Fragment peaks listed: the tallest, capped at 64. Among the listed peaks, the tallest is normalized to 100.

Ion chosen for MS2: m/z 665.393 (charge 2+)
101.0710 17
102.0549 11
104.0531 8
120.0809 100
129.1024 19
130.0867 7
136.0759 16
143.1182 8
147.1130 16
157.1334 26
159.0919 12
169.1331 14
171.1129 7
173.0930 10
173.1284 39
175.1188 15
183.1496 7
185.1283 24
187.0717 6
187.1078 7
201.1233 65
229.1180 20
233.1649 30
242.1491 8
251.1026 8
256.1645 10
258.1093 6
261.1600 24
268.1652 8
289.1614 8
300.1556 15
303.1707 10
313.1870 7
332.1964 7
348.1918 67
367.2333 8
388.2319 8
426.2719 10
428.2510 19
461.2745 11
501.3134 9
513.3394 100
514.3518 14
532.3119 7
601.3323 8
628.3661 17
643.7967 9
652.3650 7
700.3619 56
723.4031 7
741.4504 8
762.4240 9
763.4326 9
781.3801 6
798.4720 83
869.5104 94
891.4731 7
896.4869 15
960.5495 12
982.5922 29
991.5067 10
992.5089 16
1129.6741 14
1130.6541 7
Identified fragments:
y_5: 513.3394
F immonium: 120.0809
y_9: 869.5104
y_8: 798.4720
b_3: 348.1918
b_2: 201.1233
a_2: 173.1284
internal LF-CO: 233.1649
y_10: 982.5922
internal LA-CO: 157.1334
internal LF: 261.1600
internal LA: 185.1283
y_1-H2O: 129.1024
y_6: 628.3661
y_1: 147.1130
b_9-H2O: 896.4869
b_4: 461.2745
internal PGLV: 367.2333
internal GI-CO: 143.1182
y_7: 741.4504
internal PGL: 268.1652
internal LAG: 242.1491
internal GI: 171.1129
b_5: 532.3119
y_1-NH3: 130.0867
internal FLA: 332.1964
Sequences that fit:
* SLFLAGIDPGLVK - firm, 99%
Calculated monoisotopic mass: 1328.7704 Da
Matched intensity: 65%
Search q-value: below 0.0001
Precursor neutral mass: 1328.771 Da
Order not shown by the fragments: S1-L2, P9-V12
Looks chimeric with: VELAETVQETENFLVNR, 3+, precursor 664.34. Ions: y_1 175.1188, b_2 229.1180, y_2 289.1614, y_3 388.2319, y_4 501.3134, y_6 762.4240, y_7 891.4731, y_8 992.5089

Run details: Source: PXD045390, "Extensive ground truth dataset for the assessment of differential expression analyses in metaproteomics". Enzymatic digestion was performed using trypsin. Which instrument and fragmentation? Orbitrap Exploris 480 and HCD.